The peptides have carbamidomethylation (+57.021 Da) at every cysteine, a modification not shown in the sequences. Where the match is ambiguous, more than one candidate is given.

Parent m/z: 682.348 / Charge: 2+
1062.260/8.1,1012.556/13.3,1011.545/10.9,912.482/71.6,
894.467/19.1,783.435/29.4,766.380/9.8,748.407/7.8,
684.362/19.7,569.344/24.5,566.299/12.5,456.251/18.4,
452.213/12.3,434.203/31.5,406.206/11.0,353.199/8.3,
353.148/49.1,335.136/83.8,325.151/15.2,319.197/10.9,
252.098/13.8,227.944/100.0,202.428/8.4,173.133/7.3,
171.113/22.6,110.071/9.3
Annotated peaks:
- y3+, 319.197
- y4+, 456.251
- y5+, 569.344
- y6+, 684.362
- y7+, 783.435
- y8+, 912.482
- y9+, 1011.545
- b3+, 252.098
- b4+, 353.148
- b5+, 452.213
- y8-H2O+, 894.467
- b4-H2O+, 335.136
- b5-H2O+, 434.203
- a4+, 325.151
- immonium H, 110.071
- y9+ 13C, 1012.556
First choice: GN[-17.0265]PTVEVDLHTAK - 70%
Observed mass: 1362.681 Da

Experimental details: Organisms in this study: Mus musculus and Heterocephalus glaber. Recorded for this sample: extract: in-gel tryptic digest. Enzyme: trypsin. How were the spectra acquired? On Orbitrap Exploris 480, using HCD.